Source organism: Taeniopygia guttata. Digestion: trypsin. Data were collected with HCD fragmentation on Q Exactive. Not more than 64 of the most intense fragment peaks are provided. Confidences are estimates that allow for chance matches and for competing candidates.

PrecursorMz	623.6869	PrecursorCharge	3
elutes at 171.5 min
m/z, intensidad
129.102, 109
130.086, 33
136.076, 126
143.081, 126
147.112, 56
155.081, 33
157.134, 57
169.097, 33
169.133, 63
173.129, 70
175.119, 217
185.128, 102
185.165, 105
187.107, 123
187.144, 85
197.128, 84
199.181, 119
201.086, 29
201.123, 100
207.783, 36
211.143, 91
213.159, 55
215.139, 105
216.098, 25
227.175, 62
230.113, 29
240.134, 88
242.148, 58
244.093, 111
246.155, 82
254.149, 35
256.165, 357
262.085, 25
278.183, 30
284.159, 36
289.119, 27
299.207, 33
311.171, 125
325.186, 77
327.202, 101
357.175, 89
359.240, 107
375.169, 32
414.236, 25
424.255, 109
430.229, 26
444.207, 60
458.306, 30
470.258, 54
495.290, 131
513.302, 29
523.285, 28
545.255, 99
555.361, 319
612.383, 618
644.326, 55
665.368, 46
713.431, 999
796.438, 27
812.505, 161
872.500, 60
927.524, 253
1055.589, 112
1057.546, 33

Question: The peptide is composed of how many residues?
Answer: Its length is 19 residues.

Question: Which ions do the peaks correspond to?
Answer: 175.119 (y1 +R) | 246.155 (y2 +A) | 359.240 (y3 +L) | 458.306 (y4 +V) | 555.361 (y5 +P) | 278.183 (y5++) | 612.383 (y6 +G) | 713.431 (y7 +T) | 812.505 (y8 +V) | 927.524 (y9 +D) | 1055.589 (y10 +Q) | 143.081 (b2 +AA) | 256.165 (b3 +L) | 327.202 (b4 +A) | 414.236 (b5 +S) | 513.302 (b6 +V) | 1057.546 (b11) | 495.290 (b6-H2O) | 299.207 (a4) | 155.081 (internal GP) | 157.134 (internal AL-CO) | 169.097 (internal SV-H2O) | 169.133 (internal PV-CO) | 173.129 (internal VT-CO) | 185.128 (internal AL) | 185.165 (internal VL-CO) | 187.107 (internal SV) | 197.128 (internal PV) | 201.123 (internal VT) | 213.159 (internal VL) | 216.098 (internal QD-CO) | 242.148 (internal LQ) | 244.093 (internal QD) | 254.149 (internal GPV) | 357.175 (internal LQD) | 430.229 (internal TSLQ) | 444.207 (internal SLQD)

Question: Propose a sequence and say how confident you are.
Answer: AALASVTSLQDVTGPVLAR (confidence 0.99)

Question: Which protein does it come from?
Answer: Perilipin 4 (LOC115490839, A0A674HUC0), residues 775 to 793.

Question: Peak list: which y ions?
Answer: y1, y2, y3, y4, y5, y6, y7, y8, y9 and y10.

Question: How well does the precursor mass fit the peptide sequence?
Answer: The mass error is +1.1 ppm, as the calculated m/z is 623.6862.